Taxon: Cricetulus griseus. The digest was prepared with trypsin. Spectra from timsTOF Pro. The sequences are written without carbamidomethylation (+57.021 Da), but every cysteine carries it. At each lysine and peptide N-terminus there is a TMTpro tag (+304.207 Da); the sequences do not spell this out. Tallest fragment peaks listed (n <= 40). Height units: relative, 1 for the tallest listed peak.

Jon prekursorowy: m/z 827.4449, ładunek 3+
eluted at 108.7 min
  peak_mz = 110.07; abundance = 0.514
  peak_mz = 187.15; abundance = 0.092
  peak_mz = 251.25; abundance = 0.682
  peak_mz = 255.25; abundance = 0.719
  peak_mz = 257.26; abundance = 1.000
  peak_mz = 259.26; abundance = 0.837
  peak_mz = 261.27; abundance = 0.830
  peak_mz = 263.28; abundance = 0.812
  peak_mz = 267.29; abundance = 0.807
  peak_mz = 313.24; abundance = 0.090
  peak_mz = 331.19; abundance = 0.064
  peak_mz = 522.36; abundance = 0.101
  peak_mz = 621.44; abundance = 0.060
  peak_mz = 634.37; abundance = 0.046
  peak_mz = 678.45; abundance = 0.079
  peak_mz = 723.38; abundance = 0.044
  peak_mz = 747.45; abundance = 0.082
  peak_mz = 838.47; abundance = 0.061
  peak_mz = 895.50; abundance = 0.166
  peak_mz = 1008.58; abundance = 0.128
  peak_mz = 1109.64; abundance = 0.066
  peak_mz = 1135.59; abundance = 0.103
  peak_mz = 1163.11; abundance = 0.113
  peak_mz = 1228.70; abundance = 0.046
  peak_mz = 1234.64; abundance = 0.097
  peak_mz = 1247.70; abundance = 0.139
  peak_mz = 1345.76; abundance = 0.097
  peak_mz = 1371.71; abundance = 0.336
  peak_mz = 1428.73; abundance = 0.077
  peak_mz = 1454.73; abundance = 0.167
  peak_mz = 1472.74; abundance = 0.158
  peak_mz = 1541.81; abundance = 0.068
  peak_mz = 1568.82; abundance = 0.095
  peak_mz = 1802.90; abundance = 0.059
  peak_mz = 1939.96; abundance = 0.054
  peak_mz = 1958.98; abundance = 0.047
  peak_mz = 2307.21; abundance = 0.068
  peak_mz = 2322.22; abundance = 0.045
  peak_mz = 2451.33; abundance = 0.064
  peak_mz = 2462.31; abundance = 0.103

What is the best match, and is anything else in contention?
- DLTLSEGDVHTLGCGVAK (99%)

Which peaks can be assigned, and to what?
110.07 -> imm H, 1371.71 -> b10, 1454.73 -> b11-H2O, 895.50 -> y6, 1472.74 -> b11, 1008.58 -> y7, 1135.59 -> b8, 522.36 -> y2, 1234.64 -> b9, 1345.76 -> y10, 747.45 -> b4, 678.45 -> y4, 1109.64 -> y8, 838.47 -> y5, 1802.90 -> b14, 1958.98 -> b16, 634.37 -> b3, 1228.70 -> y9-H2O

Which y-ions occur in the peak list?
y2, y4, y5, y6, y7, y8 and y10.

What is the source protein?
Integrin alpha-V (Itgav, A0A9J7JSN3), residues 886 to 903 (shared; other genes: 2).

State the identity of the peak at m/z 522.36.
The ion y2 accounts for m/z 522.36: the last 2 residues (AK), charge 1+.

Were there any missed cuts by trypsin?
Zero missed sites.